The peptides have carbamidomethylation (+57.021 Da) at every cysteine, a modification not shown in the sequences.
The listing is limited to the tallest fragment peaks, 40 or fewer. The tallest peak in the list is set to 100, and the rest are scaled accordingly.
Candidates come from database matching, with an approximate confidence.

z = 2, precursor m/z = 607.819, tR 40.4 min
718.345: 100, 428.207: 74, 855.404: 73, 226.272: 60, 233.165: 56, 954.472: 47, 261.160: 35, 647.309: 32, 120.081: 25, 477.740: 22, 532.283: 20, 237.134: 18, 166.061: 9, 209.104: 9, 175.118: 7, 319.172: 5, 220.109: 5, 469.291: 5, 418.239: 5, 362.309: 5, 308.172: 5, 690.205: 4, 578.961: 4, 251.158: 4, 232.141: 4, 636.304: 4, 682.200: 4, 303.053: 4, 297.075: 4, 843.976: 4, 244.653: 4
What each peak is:
mz,ion
175.12,y1
319.17,y3
418.24,y4
532.28,y5
647.31,y6
718.35,y7
855.40,y8
428.21,y8^2
954.47,y9
477.74,y9^2
261.16,b2
233.17,a2
209.10,internal HA
237.13,internal VH
308.17,internal VHA
120.08,Imm-F
Peptide call: FIVHADNVGSR
Confidence: 99%
Also possible: none in contention
Modifications: none; Molecular formula: C53H83N17O16; Bond coverage: 8 of 10; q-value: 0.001; Protein's organism: Chlamydomonas reinhardtii; Specificity: one end was not made by the enzyme

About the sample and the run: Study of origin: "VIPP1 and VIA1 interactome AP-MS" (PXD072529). The study's record names Synechocystis sp. PCC 6803 and Chlamydomonas reinhardtii. Recorded for this sample: extract: co-immunoprecipitation eluate, in-gel trypsin digest. Peptides were generated by digestion with trypsin. Frag. method: HCD.